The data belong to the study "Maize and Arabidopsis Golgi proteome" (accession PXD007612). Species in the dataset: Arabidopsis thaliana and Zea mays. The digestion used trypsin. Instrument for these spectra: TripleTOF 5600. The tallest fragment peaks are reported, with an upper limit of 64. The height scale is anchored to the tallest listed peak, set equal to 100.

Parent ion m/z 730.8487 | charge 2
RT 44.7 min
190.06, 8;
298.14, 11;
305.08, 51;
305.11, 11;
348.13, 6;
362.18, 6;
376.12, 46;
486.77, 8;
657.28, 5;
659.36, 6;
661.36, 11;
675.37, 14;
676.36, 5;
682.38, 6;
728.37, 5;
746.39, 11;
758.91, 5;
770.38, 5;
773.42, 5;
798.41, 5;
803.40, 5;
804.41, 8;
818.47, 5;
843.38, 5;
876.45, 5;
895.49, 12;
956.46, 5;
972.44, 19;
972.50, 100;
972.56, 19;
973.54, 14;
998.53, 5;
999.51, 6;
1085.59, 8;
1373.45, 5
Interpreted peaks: 675.37 (y5), 746.39 (y6 +A), 972.50 (y8 +PE), 486.77 (y8++), 1085.59 (y9 +L), 190.06 (b1 +(+42.01)-M(+15.99)), 305.08 (b2 +D), 376.12 (b3 +A), 972.44 (b8), 348.13 (a3)
Plausible peptides:
1. (+42.01)-M(+15.99)DALPEAWSQVR | 99%
Elemental formula: C63H97N17O21S; Mass error: +4.3 ppm; Intensity explained: 59%; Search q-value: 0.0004; Observed mass: 1459.683 Da